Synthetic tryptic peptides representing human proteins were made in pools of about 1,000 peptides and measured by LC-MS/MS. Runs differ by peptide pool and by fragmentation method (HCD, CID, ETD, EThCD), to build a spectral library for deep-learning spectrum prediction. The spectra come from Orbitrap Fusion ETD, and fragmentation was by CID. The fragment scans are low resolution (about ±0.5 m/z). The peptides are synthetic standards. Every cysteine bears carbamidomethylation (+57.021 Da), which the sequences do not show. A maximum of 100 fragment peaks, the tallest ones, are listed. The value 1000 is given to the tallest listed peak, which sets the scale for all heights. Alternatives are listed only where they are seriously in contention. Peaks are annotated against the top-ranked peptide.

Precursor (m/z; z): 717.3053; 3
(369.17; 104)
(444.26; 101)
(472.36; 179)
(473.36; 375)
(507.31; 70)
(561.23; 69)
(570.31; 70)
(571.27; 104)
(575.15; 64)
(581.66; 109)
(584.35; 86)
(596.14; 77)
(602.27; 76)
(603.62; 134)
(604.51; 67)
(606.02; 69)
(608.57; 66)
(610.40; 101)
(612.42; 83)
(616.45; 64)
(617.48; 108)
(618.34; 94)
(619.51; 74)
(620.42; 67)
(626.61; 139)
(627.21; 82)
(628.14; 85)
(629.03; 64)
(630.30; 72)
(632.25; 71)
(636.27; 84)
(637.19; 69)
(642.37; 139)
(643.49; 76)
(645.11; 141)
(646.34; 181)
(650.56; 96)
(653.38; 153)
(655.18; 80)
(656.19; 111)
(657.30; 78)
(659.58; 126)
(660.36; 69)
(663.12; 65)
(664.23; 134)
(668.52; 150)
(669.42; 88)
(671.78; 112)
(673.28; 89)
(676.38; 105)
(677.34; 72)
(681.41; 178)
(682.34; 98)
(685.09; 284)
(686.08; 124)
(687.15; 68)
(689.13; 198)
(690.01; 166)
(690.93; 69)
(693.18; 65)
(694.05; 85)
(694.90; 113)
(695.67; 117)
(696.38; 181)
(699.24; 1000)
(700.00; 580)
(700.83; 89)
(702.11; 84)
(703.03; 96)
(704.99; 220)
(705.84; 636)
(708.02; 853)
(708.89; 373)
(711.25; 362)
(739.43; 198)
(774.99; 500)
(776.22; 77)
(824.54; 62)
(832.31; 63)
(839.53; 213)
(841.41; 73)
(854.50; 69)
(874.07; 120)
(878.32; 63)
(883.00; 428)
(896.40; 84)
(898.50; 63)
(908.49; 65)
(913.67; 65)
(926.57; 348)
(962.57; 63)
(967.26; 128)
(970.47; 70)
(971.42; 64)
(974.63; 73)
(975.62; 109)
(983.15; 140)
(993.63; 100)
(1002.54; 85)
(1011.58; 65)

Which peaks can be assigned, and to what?
ion	m/z
y(5)	630.30
y(7)	832.31
y(10)^2	581.66
y(11)^2	646.34
y(13)^2	739.43
y(14)^2	774.99
y(15)^2	839.53
y(16)^2	883.00
y(17)^2	926.57
y(18)^2	983.15
y(19)^2	1011.58
b(5)	473.36
b(6)	602.27
b(7)	673.28
b(4)-17	369.17
b(9)-18	841.41
b(19)^2 or y(19)-18^2	1002.54
precursor-18^3	711.25

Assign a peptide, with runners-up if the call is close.
QGLSSEASVESNEDSDHACK (0.99)

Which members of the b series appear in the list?
b5, b6 and b7.

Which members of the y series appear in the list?
y5, y7, y10, y11, y13, y14, y15, y16, y17, y18 and y19.

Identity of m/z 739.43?
m/z 739.43 represents y(13)^2, namely the last 13 residues (SVESNEDSDHACK), charge 2+.